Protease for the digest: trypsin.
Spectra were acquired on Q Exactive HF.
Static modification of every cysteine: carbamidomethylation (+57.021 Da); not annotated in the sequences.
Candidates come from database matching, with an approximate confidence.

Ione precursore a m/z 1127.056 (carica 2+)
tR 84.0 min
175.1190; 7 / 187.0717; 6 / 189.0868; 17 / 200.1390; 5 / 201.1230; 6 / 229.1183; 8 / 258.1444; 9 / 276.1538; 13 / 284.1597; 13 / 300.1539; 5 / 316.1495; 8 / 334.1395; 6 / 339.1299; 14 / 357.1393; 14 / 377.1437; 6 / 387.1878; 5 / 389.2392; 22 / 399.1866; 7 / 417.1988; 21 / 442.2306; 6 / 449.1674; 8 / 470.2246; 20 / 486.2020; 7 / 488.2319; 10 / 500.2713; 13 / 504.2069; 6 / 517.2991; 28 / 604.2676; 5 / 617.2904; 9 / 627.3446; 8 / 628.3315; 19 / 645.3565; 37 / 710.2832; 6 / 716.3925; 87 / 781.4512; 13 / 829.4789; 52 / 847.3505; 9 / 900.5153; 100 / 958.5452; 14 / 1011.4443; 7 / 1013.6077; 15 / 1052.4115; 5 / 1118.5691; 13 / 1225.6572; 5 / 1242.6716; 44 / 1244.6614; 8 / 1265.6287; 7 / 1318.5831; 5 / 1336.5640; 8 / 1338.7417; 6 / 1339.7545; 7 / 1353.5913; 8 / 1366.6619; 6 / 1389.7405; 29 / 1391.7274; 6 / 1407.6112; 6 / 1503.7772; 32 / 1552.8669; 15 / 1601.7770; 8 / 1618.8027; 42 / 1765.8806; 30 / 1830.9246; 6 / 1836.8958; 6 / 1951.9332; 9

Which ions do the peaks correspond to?
y8 = 900.5153, y6 = 716.3925, y7 = 829.4789, y11 = 1242.6716, y14 = 1618.8027, y5 = 645.3565, y13 = 1503.7772, y15 = 1765.8806, y12 = 1389.7405, y4 = 517.2991, y3 = 389.2392, b4 = 417.1988, b5-H2O = 470.2246, y5-NH3 = 628.3315, b2 = 189.0868, y9 = 1013.6077, y2 = 276.1538, b3-H2O = 284.1597, y4-NH3 = 500.2713, b5 = 488.2319, b6-H2O = 617.2904, b8-NH3 = 847.3505, y2-H2O = 258.1444, y17 = 1951.9332, b12-NH3 = 1336.5640, b12 = 1353.5913, int. SID = 316.1495, int. DAFD = 449.1674, y14-NH3 = 1601.7770, y5-H2O = 627.3446, int. ID = 229.1183, b9 = 1011.4443, b4-H2O = 399.1866, y16 = 1836.8958, int. DA = 187.0717, int. FDN = 377.1437, int. DAF = 334.1395, int. SI = 201.1230, b13-NH3 = 1407.6112, int. IDA = 300.1539, int. SIDA = 387.1878, y11-NH3 = 1225.6572

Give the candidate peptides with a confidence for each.
- TSIDAFDNFDNIALAQQLEK (confidence 99%)

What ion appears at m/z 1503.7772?
The peak at m/z 1503.7772 is the ion y13, which here means the last 13 residues (NFDNIALAQQLEK), charge 1+.

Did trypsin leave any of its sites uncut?
None.